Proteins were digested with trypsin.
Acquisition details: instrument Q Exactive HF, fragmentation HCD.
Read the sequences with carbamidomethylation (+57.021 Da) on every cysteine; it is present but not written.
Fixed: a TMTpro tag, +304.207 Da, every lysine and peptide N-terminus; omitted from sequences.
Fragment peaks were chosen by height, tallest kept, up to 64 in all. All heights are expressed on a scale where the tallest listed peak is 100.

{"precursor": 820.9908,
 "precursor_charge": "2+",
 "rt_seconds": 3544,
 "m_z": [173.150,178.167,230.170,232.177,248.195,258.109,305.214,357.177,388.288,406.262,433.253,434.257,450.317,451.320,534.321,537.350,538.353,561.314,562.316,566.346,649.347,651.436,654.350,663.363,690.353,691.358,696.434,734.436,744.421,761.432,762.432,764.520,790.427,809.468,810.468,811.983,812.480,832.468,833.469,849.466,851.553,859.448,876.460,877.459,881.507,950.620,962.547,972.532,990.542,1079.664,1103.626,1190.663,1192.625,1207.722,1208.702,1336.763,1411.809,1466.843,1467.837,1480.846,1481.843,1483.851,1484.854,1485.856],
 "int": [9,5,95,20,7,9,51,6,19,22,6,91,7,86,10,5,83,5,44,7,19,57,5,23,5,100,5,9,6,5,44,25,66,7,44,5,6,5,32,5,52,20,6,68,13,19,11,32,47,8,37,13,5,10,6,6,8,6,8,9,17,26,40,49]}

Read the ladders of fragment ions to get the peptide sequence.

In neutral form, the 2+ precursor at m/z 820.9908 has a mass of 1639.967 Da.

y ions read from the C-terminal end; the starting point is water plus a proton (19.018):
y1 451.320: +432.302 = K(+304.21)
y2 538.353: +87.033 = S
y3 651.436: +113.083 = L/I
y4 764.520: +113.084 = L/I
y5 851.553: +87.033 = S
y6 950.620: +99.067 = V
y7 1079.664: +129.044 = E
y8 1207.722: +128.058 = Q
Subtracting the last y ion from MH+: 433.25 = E with the terminal +304.21

From the N-terminus, the b series, with one proton (1.007) as its origin:
b1 434.257: +433.250 = E with the terminal +304.21
b2 562.316: +128.059 = Q
b3 691.358: +129.042 = E
b4 790.427: +99.069 = V
b5 877.459: +87.032 = S
b6 990.542: +113.083 = L/I
b7 1103.626: +113.084 = L/I
b8 1190.663: +87.037 = S
Final b -> MH+ less water: 432.30 = K(+304.21)

The peptide comes out as EQEVSLLSK, calculated mass 1639.964 Da. These steps cannot tell L from I.

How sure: 0.99
Ion assignments:
  258.109 internal-QE
  305.214 intact tag
  357.177 internal-QEV
  406.262 a1
  434.257 b1
  451.320 y1
  534.321 a2
  538.353 y2
  562.316 b2
  651.436 y3
  663.363 a3
  691.358 b3
  764.520 y4
  790.427 b4
  811.983 prec-H2O(2+)
  812.480 prec-NH3(2+)
  849.466 a5
  851.553 y5
  859.448 b5-H2O
  877.459 b5
  950.620 y6
  962.547 a6
  972.532 b6-H2O
  990.542 b6
  1079.664 y7
  1103.626 b7
  1190.663 b8
  1207.722 y8
Likely also present: EQSLAPFDK (2+, m/z 821.97): y2 566.346, b3 649.347, b4 762.432, y4 810.468, b5 833.469, y5 881.507, b8 1192.625